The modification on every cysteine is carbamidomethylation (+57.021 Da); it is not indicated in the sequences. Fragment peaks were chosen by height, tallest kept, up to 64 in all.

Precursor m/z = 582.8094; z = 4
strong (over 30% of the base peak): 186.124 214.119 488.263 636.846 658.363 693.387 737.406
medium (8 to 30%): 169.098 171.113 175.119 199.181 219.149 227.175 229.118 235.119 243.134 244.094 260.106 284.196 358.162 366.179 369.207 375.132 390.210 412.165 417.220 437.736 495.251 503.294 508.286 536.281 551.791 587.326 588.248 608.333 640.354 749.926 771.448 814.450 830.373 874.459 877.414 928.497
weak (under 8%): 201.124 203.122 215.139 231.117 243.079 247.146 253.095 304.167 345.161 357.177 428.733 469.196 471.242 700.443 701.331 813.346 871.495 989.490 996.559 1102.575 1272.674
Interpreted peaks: internal-LG = 171.113, y1 = 175.119, a2 = 186.124, internal-LL-CO = 199.181, internal-IS = 201.124, internal-VM-CO = 203.122, b2 = 214.119, internal-LE-CO = 215.139, internal-LL = 227.175, internal-DL = 229.118, internal-VM = 231.117, internal-HP = 235.119, internal-LE = 243.134, internal-QD = 244.094, internal-DH = 253.095, internal-MQ = 260.106, internal-LLG = 284.196, b3 = 345.161, internal-QDL = 357.177, internal-DLE = 358.162, internal-LDH = 366.179, y7²⁺ = 369.207, internal-MQD = 375.132, y4 = 390.210, y8-H2O²⁺ = 428.733, y8²⁺ = 437.736, internal-DLEL = 471.242, y9²⁺ = 495.251, y5 = 503.294, y10²⁺ = 551.791, b5 = 588.248, y11²⁺ = 608.333, y12²⁺ = 636.846, y6 = 640.354, y13²⁺ = 693.387, b6 = 701.331, y7 = 737.406, y14²⁺ = 749.926, b7-NH3 = 813.346, y15²⁺ = 814.450, b7 = 830.373, y8 = 874.459, y17²⁺ = 928.497, y9 = 989.490, y10 = 1102.575, y12 = 1272.674
Possible sequences:
1. NVMQDLELLGLLDHPHISAGR, confident
PTMs: none
Formula: C101H166N30O31S
Precursor mass error: +1.2 ppm
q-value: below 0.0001
Source protein: Heat-inducible transcription repressor HrcA (hrcA, A1AXY2)
Location: 52-72
Likely interfering peptide: VFGVMVEDVIAVAQNR, 3+, precursor 582.98. Ions: b2 = 247.146, b3 = 304.167, y3 = 417.220, y5 = 587.326, y6 = 658.363, y7 = 771.448, b8 = 877.414

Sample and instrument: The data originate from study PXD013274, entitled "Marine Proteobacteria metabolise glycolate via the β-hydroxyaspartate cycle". Sample origin: Paracoccus denitrificans PD1222. Proteins were cut into peptides with trypsin. Data were collected on Q Exactive.